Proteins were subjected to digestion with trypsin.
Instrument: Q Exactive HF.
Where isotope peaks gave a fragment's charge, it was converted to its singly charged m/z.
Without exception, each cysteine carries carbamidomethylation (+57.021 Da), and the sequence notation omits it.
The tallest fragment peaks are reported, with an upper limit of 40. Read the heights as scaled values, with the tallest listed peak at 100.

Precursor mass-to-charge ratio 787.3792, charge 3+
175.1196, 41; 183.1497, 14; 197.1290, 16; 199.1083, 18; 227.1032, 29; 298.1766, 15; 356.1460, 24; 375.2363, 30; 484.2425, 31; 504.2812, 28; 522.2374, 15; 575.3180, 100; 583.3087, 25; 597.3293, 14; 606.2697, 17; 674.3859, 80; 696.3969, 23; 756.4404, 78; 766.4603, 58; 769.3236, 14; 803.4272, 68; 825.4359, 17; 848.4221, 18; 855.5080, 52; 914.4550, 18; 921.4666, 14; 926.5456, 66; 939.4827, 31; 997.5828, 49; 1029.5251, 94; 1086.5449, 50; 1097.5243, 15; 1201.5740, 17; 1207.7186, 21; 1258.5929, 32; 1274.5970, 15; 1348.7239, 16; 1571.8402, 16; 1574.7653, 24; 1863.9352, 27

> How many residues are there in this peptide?
The peptide is 23 residues long.

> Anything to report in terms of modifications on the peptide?
No modification to report.

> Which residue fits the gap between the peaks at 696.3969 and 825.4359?
Observed difference: 129.0390. Matching residue: glutamate (E). Residue mass: 129.0426.

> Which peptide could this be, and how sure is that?
VPVTADIEGGYGDGPEEVAETVR, 0.99

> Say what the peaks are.
- y5+, 575.3180
- y9+, 1029.5251
- y6+, 674.3859
- y7+, 803.4272
- y10+, 1086.5449
- y1+, 175.1196
- y12+, 1258.5929
- b10+, 939.4827
- internal PVTAD, 484.2425
- y3+, 375.2363
- internal PE, 227.1032
- y4+, 504.2812
- b6+, 583.3087
- internal PEE, 356.1460
- b7+, 696.3969
- y8-H2O+, 914.4550
- internal PE-CO, 199.1083
- b8+, 825.4359
- y11+, 1201.5740
- b2+, 197.1290
- b13+, 1274.5970
- internal PVT, 298.1766
- b10-H2O+, 921.4666
- internal PVTADI, 597.3293